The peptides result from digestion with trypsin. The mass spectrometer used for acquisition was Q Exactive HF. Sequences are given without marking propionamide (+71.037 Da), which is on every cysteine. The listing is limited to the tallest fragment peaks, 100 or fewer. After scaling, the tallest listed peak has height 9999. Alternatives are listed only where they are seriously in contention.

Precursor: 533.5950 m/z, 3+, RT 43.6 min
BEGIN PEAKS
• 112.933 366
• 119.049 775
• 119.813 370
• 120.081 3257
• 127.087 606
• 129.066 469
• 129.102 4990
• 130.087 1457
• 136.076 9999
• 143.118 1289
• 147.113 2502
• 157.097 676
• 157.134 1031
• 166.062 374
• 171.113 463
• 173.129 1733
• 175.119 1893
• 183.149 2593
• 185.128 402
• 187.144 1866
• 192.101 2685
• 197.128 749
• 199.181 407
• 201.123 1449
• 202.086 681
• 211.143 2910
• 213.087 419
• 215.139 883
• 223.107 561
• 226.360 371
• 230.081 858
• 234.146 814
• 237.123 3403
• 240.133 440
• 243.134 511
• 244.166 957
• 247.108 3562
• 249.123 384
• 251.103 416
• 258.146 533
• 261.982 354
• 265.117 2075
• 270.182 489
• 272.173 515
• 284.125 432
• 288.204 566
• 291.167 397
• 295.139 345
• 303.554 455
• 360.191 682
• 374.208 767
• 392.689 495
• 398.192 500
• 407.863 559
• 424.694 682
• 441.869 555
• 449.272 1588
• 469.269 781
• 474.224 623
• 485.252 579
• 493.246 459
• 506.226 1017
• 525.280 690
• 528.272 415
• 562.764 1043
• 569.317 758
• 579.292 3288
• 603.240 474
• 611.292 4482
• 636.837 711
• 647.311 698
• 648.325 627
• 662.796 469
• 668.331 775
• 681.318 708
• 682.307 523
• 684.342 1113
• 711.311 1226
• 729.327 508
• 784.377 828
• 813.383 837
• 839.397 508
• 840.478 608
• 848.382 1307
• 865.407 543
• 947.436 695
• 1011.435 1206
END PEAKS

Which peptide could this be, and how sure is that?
{"YTLPLYHAM[+15.9949]MAGSK": "95%", "YTLPLYHAMM[+15.9949]AGSK": "5%"}
The site of the modification is ambiguous.

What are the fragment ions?
y1-H2O 129.102, y1-NH3 130.087, imm. Y 136.076, y1 147.113, y2 234.146, a2 237.123, b2-H2O 247.108, b2 265.117, y3 291.167, b3-H2O 360.191, internal PLY 374.208, y11+++ 407.863, y8++ 424.694, y9-CH4SO++ 474.224, internal LYHA 485.252, y5 493.246, y9++ 506.226, y10++ 562.764, y11-CH4SO++ 579.292, y11++ 611.292, y7 711.311, y8-CH4SO 784.377, y8 848.382, y9-CH4SO 947.436, y9 1011.435